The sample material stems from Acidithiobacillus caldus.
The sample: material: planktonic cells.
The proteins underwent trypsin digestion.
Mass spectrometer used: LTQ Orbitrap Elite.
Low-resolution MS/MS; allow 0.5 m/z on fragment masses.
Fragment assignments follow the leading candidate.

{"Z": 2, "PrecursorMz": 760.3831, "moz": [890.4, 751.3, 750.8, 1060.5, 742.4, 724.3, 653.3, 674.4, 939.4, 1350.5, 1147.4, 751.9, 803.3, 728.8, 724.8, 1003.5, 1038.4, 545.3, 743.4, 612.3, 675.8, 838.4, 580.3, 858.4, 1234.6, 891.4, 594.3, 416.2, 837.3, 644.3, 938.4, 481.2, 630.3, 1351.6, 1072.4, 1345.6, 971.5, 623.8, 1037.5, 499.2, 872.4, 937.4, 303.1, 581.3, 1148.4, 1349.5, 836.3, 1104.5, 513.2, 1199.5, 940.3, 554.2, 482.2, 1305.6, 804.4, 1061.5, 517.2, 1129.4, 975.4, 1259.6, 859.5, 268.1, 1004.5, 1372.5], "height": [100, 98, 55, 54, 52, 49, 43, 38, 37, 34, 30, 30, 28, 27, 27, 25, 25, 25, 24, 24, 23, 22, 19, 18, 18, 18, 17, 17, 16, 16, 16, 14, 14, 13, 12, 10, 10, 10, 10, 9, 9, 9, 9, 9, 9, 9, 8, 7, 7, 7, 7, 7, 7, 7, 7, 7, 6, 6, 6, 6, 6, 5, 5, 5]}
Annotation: y2 303.1; y3 416.2; y4 545.3; y5 674.4; y6 803.3; y7 890.4; y8 1003.5; y9 1060.5; y10 1147.4; y11 1234.6; y12 1305.6; y12^2+ 653.3; b6 517.2; b7 630.3; b10 975.4; b11 1104.5; b13 1345.6; y7-18 872.4; y10-18 1129.4; y12-18^2+ 644.3; b3-18 268.1; b6-18 499.2; b7-18 612.3; b12-18 1199.5; precursor-18^2+ 751.3; y6 isotope 804.4; y7 isotope 891.4; y8 isotope 1004.5; y9 isotope 1061.5; y10 isotope 1148.4
Call: ITASSGLSEEEIQR
Certainty: almost certain
Alternatives: none close
Mods: none | Chemical formula: C62H106N18O26 | Calculated mass: 1518.7526 Da | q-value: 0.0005 | Neutral mass: 1518.752 Da | Order not fixed by the main ion series: I1-T2